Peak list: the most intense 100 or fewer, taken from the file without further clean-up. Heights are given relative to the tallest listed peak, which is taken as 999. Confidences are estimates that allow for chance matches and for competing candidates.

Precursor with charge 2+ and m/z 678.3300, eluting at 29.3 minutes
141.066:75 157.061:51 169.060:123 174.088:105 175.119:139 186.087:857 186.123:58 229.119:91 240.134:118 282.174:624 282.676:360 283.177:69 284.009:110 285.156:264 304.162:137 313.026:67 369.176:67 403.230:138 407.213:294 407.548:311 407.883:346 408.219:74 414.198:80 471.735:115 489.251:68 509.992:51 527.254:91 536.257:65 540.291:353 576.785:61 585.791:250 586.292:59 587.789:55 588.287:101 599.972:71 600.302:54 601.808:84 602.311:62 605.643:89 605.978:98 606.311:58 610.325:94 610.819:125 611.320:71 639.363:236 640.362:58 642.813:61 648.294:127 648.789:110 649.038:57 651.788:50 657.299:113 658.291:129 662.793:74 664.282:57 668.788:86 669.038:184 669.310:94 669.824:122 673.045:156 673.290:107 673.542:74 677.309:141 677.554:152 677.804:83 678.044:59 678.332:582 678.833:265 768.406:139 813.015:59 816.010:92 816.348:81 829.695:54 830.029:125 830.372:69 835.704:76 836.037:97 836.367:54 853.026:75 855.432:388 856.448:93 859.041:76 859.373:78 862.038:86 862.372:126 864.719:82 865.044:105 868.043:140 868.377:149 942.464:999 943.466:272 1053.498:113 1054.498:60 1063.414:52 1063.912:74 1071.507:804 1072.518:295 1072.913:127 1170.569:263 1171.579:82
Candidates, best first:
1. ANVESSEVHVER	almost certain, 99%
Mods: none
Intensity explained: 50%
Protein's organism: Homo sapiens
Neutral mass: 1354.645 Da
Residues whose order the peaks leave open: none
Peak labels: 942.464 (y8); 186.087 (b2); 1071.507 (y9); 678.332 (precursor++); 855.432 (y7); 540.291 (y4); 1072.518 (y9 isotope); 943.466 (y8 isotope); 678.833 (precursor++ isotope); 285.156 (b3); 1170.569 (y10); 585.791 (y10++); 639.363 (y5); 768.406 (y6); 175.119 (y1); 403.230 (y3); 304.162 (y2); 169.060 (b2-NH3); 669.824 (precursor-NH3++); 471.735 (y8++); 1053.498 (y9-H2O); 229.119 (internal VE); 527.254 (y9-H2O++); 1171.579 (y10 isotope); 414.198 (b4); 536.257 (y9++); 642.813 (y11++); 576.785 (y10-H2O++); 1054.498 (y9-H2O isotope); 586.292 (y10++ isotope); 640.362 (y5 isotope)

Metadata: organism=Homo sapiens. Fragmentation = HCD.